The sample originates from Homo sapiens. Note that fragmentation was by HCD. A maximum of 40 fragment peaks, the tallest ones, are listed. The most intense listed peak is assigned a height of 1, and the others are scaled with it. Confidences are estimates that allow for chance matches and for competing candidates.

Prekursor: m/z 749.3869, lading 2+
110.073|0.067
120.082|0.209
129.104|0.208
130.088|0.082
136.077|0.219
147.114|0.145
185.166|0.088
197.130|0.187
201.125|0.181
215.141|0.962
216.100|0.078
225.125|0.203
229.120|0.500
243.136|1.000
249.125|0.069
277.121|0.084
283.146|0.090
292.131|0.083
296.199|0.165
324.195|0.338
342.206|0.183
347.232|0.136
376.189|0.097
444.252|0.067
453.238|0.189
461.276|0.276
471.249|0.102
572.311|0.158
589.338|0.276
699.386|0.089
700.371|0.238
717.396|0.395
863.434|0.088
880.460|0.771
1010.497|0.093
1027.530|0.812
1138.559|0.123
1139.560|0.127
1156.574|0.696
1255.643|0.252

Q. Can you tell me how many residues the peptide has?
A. The peptide is 12 residues long.

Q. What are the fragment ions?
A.
147.114,y1 +K
347.232,y3 +SL
461.276,y4 +N
589.338,y5 +Q
717.396,y6 +Q
880.460,y7 +Y
1027.530,y8 +F
1156.574,y9 +E
1255.643,y10 +V
243.136,b2 +EL
342.206,b3 +V
471.249,b4 +E
129.104,y1-18
130.088,y1-17
444.252,y4-17
572.311,y5-17
699.386,y6-18
700.371,y6-17
863.434,y7-17
1010.497,y8-17
1138.559,y9-18
225.125,b2-18
324.195,b3-18
453.238,b4-18
215.141,a2
201.125,internal SL
229.120,internal VE
249.125,internal EF-28
277.121,internal EF
292.131,internal YQ
376.189,internal VEF
120.082,F immonium
136.077,Y immonium
1139.560,y9-18 M+1

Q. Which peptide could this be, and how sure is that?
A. ELVEFYQQNSLK
Posterior probability: 99%

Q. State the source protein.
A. Proto-oncogene vav (VAV1, P15498), residues 740 to 751.

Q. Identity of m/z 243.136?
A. The signal at m/z 243.136 corresponds to b2, namely the first 2 residues (EL), charge 1+.

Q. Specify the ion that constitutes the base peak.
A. The peak at m/z 243.136 is b2: the first 2 residues (EL), charge 1+.